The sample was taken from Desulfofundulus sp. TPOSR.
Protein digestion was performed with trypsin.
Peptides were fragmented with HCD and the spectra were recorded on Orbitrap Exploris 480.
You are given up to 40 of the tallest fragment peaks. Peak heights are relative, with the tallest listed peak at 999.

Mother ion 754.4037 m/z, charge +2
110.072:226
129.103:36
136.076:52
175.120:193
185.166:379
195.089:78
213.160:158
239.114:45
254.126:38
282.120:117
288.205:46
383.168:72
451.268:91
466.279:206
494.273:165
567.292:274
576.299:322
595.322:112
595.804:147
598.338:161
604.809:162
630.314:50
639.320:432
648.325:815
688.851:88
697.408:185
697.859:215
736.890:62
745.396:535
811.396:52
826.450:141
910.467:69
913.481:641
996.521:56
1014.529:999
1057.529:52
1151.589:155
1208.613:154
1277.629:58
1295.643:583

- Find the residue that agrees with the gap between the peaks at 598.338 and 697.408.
  A difference of 99.070 is observed; it matches valine (V), residue mass 99.068.

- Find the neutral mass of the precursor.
  1506.793 Da, i.e. (m/z − 1.00728) × 2.

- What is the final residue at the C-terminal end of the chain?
  R, arginine.

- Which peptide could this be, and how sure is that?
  {"LVSGHTSEVFYIR": "99%"}

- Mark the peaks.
  175.120 [y1] | 288.205 [y2] | 451.268 [y3] | 598.338 [y4] | 697.408 [y5] | 826.450 [y6] | 913.481 [y7] | 1014.529 [y8] | 1151.589 [y9] | 576.299 [y9 2+] | 1208.613 [y10] | 604.809 [y10 2+] | 1295.643 [y11] | 648.325 [y11 2+] | 697.859 [y12 2+] | 213.160 [b2] | 494.273 [b5] | 595.322 [b6] | 811.396 [b8] | 910.467 [b9] | 1057.529 [b10] | 996.521 [y8-H2O] | 567.292 [y9-H2O 2+] | 595.804 [y10-H2O 2+] | 1277.629 [y11-H2O] | 639.320 [y11-H2O 2+] | 688.851 [y12-H2O 2+] | 185.166 [a2] | 466.279 [a5] | 745.396 [precursor-H2O 2+] | 195.089 [internal GH] | 239.114 [internal HT] | 282.120 [internal SGH] | 383.168 [internal SGHT] | 110.072 [imm H] | 136.076 [imm Y]

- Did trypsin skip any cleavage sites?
  No missed cleavages.

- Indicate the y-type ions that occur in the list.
  y1, y2, y3, y4, y5, y6, y7, y8, y9, y10, y11 and y12.

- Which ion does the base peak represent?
  Peak m/z 1014.529 -> y8: the last 8 residues (TSEVFYIR), charge 1+.

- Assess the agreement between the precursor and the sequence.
  The error is +6.5 ppm, given a calculated m/z of 754.3988.